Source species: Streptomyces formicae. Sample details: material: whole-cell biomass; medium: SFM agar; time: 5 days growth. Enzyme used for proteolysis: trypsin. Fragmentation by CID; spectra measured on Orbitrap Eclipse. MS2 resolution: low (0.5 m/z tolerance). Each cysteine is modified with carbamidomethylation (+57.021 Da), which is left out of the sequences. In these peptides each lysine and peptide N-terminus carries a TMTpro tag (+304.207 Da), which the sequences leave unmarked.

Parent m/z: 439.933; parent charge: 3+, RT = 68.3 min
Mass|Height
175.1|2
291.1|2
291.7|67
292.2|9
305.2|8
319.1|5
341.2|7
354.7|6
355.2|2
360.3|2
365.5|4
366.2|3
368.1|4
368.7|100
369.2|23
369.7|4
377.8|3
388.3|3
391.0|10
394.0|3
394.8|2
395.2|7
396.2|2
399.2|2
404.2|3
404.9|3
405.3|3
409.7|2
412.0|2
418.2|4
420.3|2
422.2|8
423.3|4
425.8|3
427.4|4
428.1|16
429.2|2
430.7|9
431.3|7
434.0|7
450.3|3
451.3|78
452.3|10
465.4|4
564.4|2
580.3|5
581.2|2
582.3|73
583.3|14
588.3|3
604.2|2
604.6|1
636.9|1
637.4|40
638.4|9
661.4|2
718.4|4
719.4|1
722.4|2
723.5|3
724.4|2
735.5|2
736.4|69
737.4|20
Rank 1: GFAGVMK (0.99)
Chemical formula: C48[13C]14H102N10[15N]4O14S
Theoretical neutral mass: 1316.7772 Da
Intensity explained: 71%
Bonds covered: 5 of 6
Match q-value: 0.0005
Protein match: Large ribosomal subunit protein uL3 (rplC, A0A291QEC9)
Location: 121-127
Fragment matches: {"291.7": "y2^2+", "319.1": "b4^2+", "368.7": "b5^2+", "405.3": "y5^2+", "451.3": "y1", "452.3": "y1 isotope", "564.4": "y2-H2O", "580.3": "b3", "581.2": "b3 isotope", "582.3": "y2", "583.3": "y2 isotope", "637.4": "b4", "638.4": "b4 isotope", "718.4": "b5-H2O", "719.4": "b5-H2O isotope", "736.4": "b5", "737.4": "b5 isotope"}